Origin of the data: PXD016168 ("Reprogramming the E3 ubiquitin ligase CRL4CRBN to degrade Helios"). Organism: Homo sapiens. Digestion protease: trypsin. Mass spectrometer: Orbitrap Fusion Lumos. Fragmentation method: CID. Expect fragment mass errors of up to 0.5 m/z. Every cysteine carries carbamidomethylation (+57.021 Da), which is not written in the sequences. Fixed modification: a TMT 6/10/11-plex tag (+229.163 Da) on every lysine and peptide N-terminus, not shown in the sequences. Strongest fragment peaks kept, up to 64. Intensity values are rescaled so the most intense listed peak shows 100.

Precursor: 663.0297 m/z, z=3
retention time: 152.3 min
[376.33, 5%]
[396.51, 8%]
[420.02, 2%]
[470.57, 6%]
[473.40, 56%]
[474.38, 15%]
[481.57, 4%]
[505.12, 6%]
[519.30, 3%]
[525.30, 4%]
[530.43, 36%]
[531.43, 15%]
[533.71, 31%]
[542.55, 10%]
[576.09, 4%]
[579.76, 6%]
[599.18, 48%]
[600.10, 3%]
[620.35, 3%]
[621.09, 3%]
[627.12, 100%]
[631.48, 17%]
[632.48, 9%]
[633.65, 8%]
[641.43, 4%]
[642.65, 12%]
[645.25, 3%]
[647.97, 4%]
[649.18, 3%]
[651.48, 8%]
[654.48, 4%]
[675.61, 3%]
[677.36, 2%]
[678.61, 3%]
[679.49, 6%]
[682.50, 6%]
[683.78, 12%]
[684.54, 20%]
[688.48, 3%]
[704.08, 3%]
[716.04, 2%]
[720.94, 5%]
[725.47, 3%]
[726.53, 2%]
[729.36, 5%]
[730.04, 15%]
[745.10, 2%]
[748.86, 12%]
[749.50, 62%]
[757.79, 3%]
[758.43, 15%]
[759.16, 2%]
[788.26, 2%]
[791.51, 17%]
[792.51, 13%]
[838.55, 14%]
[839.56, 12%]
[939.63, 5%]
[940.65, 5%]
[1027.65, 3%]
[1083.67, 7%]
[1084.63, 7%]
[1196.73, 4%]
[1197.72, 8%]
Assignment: NYFAITSGICTGPK
Conf.: 99%
Also possible: n/a
PTMs: only the fixed ones | Formula: C84[13C]8H145N19[15N]2O25S | Calculated mass: 1986.0650 Da | Backbone bonds with an ion: 11 of 13 | Protein match: Fidgetin-like protein 1 (FIGNL1, Q6PIW4) | Protein's organism: Homo sapiens | Order not shown by the fragments: N1-F3
Fragment assignments:
- 473.40: y2+
- 599.18: b9++
- 530.43: y3+
- 791.51: y5+
- 631.48: y4+
- 474.38: y2+ 13C
- 531.43: y3+ 13C
- 838.55: b5+
- 748.86: b12-H2O++
- 542.55: b8++
- 632.48: y4+ 13C
- 396.51: y5++
- 1083.67: b8+
- 939.63: b6+
- 376.33: y1+
- 1196.73: b9+
- 654.48: b3+
- 481.57: y7++
- 725.47: b4+